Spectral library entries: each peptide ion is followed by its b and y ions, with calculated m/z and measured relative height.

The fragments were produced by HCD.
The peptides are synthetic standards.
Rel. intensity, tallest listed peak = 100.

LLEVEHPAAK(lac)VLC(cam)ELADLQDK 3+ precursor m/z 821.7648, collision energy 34
147.113,13.4% [y1]; 227.175,55.8% [b2]; 262.140,36.4% [y2]; 356.218,23.9% [b3]; 390.198,33.3% [y3]; 455.286,3.4% [b4]; 503.282,68.5% [y4]; 580.819,32.1% [b10^2]; 584.329,4.7% [b5]; 618.309,56.9% [y5]
630.353,15.5% [b11^2]; 686.895,3.3% [b12^2]; 689.346,94.4% [y6]; 721.388,42.1% [b6]; 802.430,71.4% [y7]; 818.441,3.1% [b7]; 889.478,14.0% [b8]; 931.473,67.0% [y8]; 960.515,41.8% [b9]; 1160.631,100.0% [b10]
1259.699,84.0% [b11]; 1372.783,28.6% [b12]

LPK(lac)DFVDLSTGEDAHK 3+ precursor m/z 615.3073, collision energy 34
147.113,25.1% [y1]; 211.144,14.6% [b2]; 284.172,20.7% [y2]; 328.654,3.5% [y6^2]; 355.209,17.5% [y3]; 379.177,13.0% [y7^2]; 386.716,4.2% [b6^2]; 411.260,19.1% [b3]; 422.693,5.5% [y8^2]; 444.229,4.2% [b7^2]
470.236,11.2% [y4]; 526.287,22.0% [b4]; 599.278,12.0% [y5]; 656.300,62.7% [y6]; 673.356,45.4% [b5]; 757.348,50.2% [y7]; 772.424,21.2% [b6]; 844.380,63.5% [y8]; 887.451,100.0% [b7]; 957.464,5.0% [y9]
1072.491,13.0% [y10]

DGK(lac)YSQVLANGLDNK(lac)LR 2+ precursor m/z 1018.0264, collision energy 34
173.056,2.1% [b2]; 175.119,17.3% [y1]; 288.203,5.6% [y2]; 373.172,100.0% [b3]; 488.319,6.3% [y3]; 536.235,11.3% [b4]; 602.362,41.7% [y4]; 623.267,4.0% [b5]; 717.389,14.3% [y5]; 751.326,6.3% [b6]
830.473,5.2% [y6]; 850.394,7.1% [b7]; 887.495,32.2% [y7]; 963.478,1.0% [b8]; 1001.537,46.7% [y8]; 1072.575,72.1% [y9]; 1185.659,88.1% [y10]; 1284.727,43.1% [y11]; 1412.786,16.5% [y12]; 1499.818,38.0% [y13]
1662.881,14.4% [y14]

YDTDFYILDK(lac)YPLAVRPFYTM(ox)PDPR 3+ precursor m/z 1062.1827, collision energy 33
175.119,11.1% [y1]; 272.172,100.0% [y2]; 279.098,7.2% [b2]; 316.147,1.3% [y5^2]; 380.145,2.1% [b3]; 484.251,0.4% [y4]; 495.172,4.2% [b4]; 631.287,0.2% [y5]; 642.241,3.8% [b5]; 648.314,0.3% [y10^2]
805.304,1.4% [b6]; 838.435,1.7% [y14^2]; 895.930,0.5% [b14^2]; 918.388,0.4% [b7]; 919.967,0.8% [y15^2]; 1020.025,1.5% [y16^2]; 1042.466,0.3% [y8]; 1077.538,1.3% [y17^2]; 1134.080,1.5% [y18^2]; 1139.519,0.6% [y9]
1190.622,1.1% [y19^2]; 1272.154,0.6% [y20^2]; 1465.726,1.1% [y12]

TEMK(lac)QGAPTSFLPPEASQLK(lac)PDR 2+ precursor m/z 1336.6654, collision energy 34
175.119,22.7% [y1]; 231.098,11.2% [b2]; 387.199,23.2% [y3]; 587.315,7.0% [y4]; 700.399,6.0% [y5]; 915.489,9.7% [y7]; 1212.622,7.6% [y10]; 1309.675,100.0% [y11]; 1422.759,14.4% [y12]; 1557.762,5.8% [b14]
1569.827,6.2% [y13]; 1854.960,21.2% [y16]; 1983.018,6.7% [y18]

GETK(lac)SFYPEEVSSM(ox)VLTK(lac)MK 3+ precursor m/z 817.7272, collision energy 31
147.113,17.6% [y1]; 187.071,15.9% [b2]; 278.153,57.3% [y2]; 288.119,24.1% [b3]; 478.269,17.7% [y3]; 488.235,11.4% [b4]; 575.267,17.9% [b5]; 579.317,61.1% [y4]; 692.401,100.0% [y5]; 783.891,36.6% [y13^2]
791.470,9.1% [y6]; 865.423,22.9% [y14^2]; 885.399,4.4% [b7]; 938.505,8.9% [y7]; 938.957,32.2% [y15^2]; 982.452,12.2% [b8]; 1025.537,30.8% [y8]; 1111.494,13.5% [b9]; 1112.569,59.6% [y9]; 1197.576,3.8% [y19^2]
1211.637,7.4% [y10]; 1469.723,7.0% [y12]

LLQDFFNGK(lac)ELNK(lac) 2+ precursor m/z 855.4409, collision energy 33
227.175,80.6% [b2]; 355.234,16.3% [b3]; 470.261,15.6% [b4]; 575.304,31.0% [y4]; 775.420,23.8% [y5]; 832.441,62.8% [y6]; 946.484,56.2% [y7]; 1093.552,100.0% [y8]; 1240.621,43.3% [y9]; 1355.648,72.4% [y10]
1483.706,35.0% [y11]

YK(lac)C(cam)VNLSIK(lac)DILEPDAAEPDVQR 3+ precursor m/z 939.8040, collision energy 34
175.119,15.0% [y1]; 303.178,5.5% [y2]; 364.187,14.0% [b2]; 402.246,23.5% [y3]; 517.273,4.9% [y4]; 549.265,8.1% [y10^2]; 614.326,51.6% [y5]; 670.328,2.9% [y12^2]; 743.368,13.6% [y6]; 814.405,13.1% [y7]
885.442,32.7% [y8]; 940.984,7.5% [y16^2]; 1000.469,12.2% [y9]; 1097.522,100.0% [y10]; 1226.565,16.9% [y11]; 1339.649,13.0% [y12]; 1452.733,2.7% [y13]; 1567.760,2.6% [y14]

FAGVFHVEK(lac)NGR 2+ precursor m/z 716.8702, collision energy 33
175.119,7.4% [y1]; 219.113,24.2% [b2]; 232.140,7.1% [y2]; 276.134,60.5% [b3]; 346.183,9.6% [y3]; 375.203,19.1% [b4]; 456.238,58.4% [y7^2]; 522.271,3.4% [b5]; 529.773,32.5% [y8^2]; 546.299,22.2% [y4]
579.307,5.7% [y9^2]; 607.817,29.1% [y10^2]; 643.336,20.4% [y11^2]; 659.330,16.9% [b6]; 675.342,73.5% [y5]; 758.398,7.5% [b7]; 774.410,100.0% [y6]; 887.441,3.7% [b8]; 911.469,93.2% [y7]; 1058.538,96.6% [y8]
1087.557,3.2% [b9]; 1157.606,5.5% [y9]; 1214.628,21.1% [y10]; 1258.621,1.8% [b11]; 1285.665,4.6% [y11]

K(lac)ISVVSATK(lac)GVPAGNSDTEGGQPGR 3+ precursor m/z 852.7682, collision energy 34
175.119,8.6% [y1]; 201.123,1.1% [b3^2]; 232.140,2.2% [y2]; 300.192,3.1% [b5^2]; 314.207,11.3% [b2]; 329.193,27.9% [y3]; 401.239,7.1% [b3]; 457.252,1.7% [y4]; 500.308,4.7% [b4]; 514.273,3.7% [y5]
558.319,1.6% [b10^2]; 571.295,19.3% [y6]; 599.376,6.2% [b5]; 623.276,1.1% [y13^2]; 671.803,27.6% [y14^2]; 686.408,1.9% [b6]; 700.337,8.4% [y7]; 757.445,3.4% [b7]; 801.385,23.0% [y8]; 858.493,4.4% [b8]
916.412,9.1% [y9]; 1003.444,8.8% [y10]; 1050.526,2.9% [b21^2]; 1115.631,4.8% [b10]; 1117.487,6.9% [y11]; 1174.508,22.9% [y12]; 1245.545,11.6% [y13]; 1342.598,100.0% [y14]; 1441.667,1.2% [y15]; 1498.688,3.6% [y16]

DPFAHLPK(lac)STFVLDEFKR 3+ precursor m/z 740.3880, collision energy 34
175.119,43.2% [y1]; 213.087,10.8% [b2]; 303.214,3.8% [y2]; 347.680,2.9% [y5^2]; 360.155,9.9% [b3]; 404.222,9.7% [y6^2]; 431.193,6.8% [b4]; 450.282,16.2% [y3]; 453.756,4.6% [y7^2]; 489.756,23.9% [b8^2]
527.290,5.4% [y8^2]; 533.272,3.0% [b9^2]; 568.251,21.1% [b5]; 579.325,38.3% [y4]; 583.796,2.6% [b10^2]; 681.336,48.9% [b6]; 694.352,60.0% [y5]; 721.388,3.4% [y11^2]; 769.914,13.0% [y12^2]; 778.388,4.3% [b7]
807.436,100.0% [y6]; 906.504,55.6% [y7]; 930.504,3.1% [y15^2]; 978.504,16.1% [b8]; 1052.565,2.4% [y17^2]; 1053.573,39.2% [y8]; 1065.536,6.0% [b9]; 1154.620,12.0% [y9]; 1166.584,7.0% [b10]; 1241.652,21.3% [y10]
1313.652,9.1% [b11]; 1441.769,3.7% [y11]; 1538.821,12.3% [y12]

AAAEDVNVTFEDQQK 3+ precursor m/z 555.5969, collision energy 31
138.089,1.3% [y2^2]; 143.081,80.5% [b2]; 147.113,71.5% [y1]; 214.119,25.9% [b3]; 275.171,12.2% [y2]; 343.161,10.8% [b4]; 397.688,1.4% [y6^2]; 403.230,12.1% [y3]; 458.188,21.0% [b5]; 518.257,27.2% [y4]
604.301,3.9% [y10^2]; 647.299,55.0% [y5]; 671.299,44.9% [b7]; 770.368,18.3% [b8]; 794.368,99.1% [y6]; 895.416,100.0% [y7]; 994.484,23.9% [y8]; 1108.527,2.6% [y9]